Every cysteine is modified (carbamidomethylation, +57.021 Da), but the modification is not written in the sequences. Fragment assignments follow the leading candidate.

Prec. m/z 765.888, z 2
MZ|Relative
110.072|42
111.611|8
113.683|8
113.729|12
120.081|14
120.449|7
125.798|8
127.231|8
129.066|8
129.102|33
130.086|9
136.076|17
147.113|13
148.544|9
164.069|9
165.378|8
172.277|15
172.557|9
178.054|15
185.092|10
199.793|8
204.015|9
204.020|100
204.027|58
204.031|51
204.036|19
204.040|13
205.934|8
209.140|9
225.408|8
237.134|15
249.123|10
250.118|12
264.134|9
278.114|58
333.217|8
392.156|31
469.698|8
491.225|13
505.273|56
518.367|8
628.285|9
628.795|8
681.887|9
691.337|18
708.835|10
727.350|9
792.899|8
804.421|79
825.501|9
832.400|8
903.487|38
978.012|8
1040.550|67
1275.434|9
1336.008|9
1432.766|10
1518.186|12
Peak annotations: 110.072 Imm-H | 136.076 Imm-Y | 209.140 internal VH-28 | 237.134 internal VH | 250.118 a2 | 278.114 b2 | 392.156 b3 | 491.225 b4 | 505.273 y5 | 628.285 b5 | 691.337 y7 | 727.350 b6 | 804.421 y8 | 903.487 y9 | 1040.550 y10
Top hit: NYNVHVLADGVSSR, 0.99
Mods: none | Share of listed intensity explained: 43% | Bond coverage: 7 of 13

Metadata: Digestion enzyme: trypsin. Which instrument? Q Exactive.